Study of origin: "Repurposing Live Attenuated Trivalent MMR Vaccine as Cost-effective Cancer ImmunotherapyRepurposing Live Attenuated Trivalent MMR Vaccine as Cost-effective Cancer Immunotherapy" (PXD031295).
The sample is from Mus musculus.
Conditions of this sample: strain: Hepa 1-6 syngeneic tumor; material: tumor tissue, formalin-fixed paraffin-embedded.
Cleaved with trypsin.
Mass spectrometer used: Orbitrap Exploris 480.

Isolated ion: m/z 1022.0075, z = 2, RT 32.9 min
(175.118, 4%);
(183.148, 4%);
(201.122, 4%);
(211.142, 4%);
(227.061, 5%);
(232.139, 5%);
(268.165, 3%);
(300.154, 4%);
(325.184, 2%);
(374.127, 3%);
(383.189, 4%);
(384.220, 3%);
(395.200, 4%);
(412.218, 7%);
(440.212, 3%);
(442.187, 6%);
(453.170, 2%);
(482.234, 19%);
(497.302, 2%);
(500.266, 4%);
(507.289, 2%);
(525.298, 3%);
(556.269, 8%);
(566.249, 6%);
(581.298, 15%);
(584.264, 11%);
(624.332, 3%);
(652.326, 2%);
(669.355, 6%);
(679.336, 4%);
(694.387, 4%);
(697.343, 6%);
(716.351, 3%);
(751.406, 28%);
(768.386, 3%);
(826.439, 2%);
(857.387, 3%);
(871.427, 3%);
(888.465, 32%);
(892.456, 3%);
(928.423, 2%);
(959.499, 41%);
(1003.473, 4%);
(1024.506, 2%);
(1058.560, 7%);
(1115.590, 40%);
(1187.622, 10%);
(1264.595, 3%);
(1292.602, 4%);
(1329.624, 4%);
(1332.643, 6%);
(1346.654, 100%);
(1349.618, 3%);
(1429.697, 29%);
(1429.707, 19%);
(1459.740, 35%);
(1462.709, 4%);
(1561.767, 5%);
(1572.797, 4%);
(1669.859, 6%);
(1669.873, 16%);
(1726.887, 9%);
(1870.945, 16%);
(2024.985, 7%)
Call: GDSGGPLLC(cam)AGVAHGIVSYGR (firm, 99%)
PTMs: carbamidomethylation on C9
Theoretical neutral mass: 2042.0004 Da
Precursor error: +0.0 ppm
Backbone bonds with an ion: 19 of 20
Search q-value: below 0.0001
Neutral mass: 2042.000 Da
Residues the ladder does not order: G1-D2
Fragment assignments: 1346.654 is y13; 959.499 is y9; 1115.590 is y11; 1459.740 is y14; 888.465 is y8; 751.406 is y7; 482.234 is y4; 1870.945 is y19; 1669.873 is y16; 581.298 is y5; 584.264 is b7; 1726.887 is y17; 556.269 is a7; 1058.560 is y10; 566.249 is b7-H2O; 669.355 is a8; 697.343 is b8; 232.139 is y2; 1561.767 is b17; 395.200 is y3; 183.148 is int(PL-CO); 1462.709 is b16; 1292.602 is b14; 1329.624 is y13-NH3; 175.118 is y1; 694.387 is y6; 211.142 is int(PL); 1572.797 is y15; 679.336 is b8-H2O; 1349.618 is b15; 268.165 is int(GPL); 374.127 is b5; 892.456 is y18 2+; 871.427 is y8-NH3; 1264.595 is a14; 857.387 is b9; 453.170 is b6-H2O; 928.423 is b10; 826.439 is y16-H2O 2+; 325.184 is int(GGPL)